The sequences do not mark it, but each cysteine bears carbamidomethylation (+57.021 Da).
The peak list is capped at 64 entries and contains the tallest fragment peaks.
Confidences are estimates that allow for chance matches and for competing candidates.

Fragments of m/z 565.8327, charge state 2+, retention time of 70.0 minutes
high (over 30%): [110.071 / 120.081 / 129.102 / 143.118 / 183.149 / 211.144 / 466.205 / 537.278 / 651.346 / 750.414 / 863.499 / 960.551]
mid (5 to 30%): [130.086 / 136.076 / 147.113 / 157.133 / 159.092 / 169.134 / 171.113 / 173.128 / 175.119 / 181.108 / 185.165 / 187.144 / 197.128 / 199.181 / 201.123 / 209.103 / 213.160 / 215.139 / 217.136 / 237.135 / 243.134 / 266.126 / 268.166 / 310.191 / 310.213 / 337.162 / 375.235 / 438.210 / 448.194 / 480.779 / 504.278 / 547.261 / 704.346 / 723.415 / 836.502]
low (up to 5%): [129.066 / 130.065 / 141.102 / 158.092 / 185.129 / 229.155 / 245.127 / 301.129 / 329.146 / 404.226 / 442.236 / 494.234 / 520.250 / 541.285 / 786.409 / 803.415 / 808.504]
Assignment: GIPLVFEISR (firm)
Modified residues: none | Theoretical neutral mass: 1129.6495 Da | Bonds covered: 7 of 9 | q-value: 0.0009 | Order not fixed by the main ion series: G1-I2, I8-S9
Ion assignments:
mz,ion
120.081,Imm-F
143.118,a2
158.092,y1-NH3
171.113,b2
175.119,y1
245.127,y2-NH3
268.166,b3
310.213,PLV internal
375.235,y3
480.779,y8++
504.278,y4
651.346,y5
750.414,y6
863.499,y7
960.551,y8

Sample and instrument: Protease: trypsin. Acquisition: HCD on Orbitrap Exploris 480.